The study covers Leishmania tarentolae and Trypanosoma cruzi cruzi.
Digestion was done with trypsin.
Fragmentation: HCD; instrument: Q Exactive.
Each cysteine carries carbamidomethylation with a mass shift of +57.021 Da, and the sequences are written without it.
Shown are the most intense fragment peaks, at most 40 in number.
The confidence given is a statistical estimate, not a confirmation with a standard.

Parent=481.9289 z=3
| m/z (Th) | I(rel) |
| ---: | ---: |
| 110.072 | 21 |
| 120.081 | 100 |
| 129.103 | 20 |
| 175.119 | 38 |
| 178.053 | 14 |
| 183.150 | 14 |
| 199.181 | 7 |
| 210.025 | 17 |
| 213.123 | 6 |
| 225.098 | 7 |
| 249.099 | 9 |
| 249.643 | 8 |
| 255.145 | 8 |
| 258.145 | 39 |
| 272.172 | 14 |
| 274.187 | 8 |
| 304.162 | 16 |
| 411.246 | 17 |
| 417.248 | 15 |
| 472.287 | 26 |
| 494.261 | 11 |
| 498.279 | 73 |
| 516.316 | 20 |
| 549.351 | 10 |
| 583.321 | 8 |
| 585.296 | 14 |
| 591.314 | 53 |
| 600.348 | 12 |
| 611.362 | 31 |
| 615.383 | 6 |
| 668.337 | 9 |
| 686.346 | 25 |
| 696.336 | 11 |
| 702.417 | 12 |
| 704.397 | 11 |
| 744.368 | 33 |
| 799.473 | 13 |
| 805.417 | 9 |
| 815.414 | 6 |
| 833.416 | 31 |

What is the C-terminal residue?
R, arginine.

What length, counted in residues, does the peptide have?
Its length is 12 residues.

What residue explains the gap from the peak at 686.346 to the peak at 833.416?
The spacing of 147.070 matches phenylalanine (F), whose residue mass is 147.068.

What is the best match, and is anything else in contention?
ELRADTFISHVR (99%)

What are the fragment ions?
* 175.12 = y1
* 274.19 = y2
* 411.25 = y3
* 498.28 = y4
* 249.64 = y4²⁺
* 611.36 = y5
* 585.30 = b5
* 686.35 = b6
* 833.42 = b7
* 668.34 = b6-H2O
* 805.42 = a7
* 225.10 = internal SH
* 110.07 = immonium H
* 120.08 = immonium F
Likely also present: GKHLLPPSVVLER (3+), giving y2 304.16, y3 417.25, y4 516.32, b5 549.35, y5 615.38, y6 702.42, y7 799.47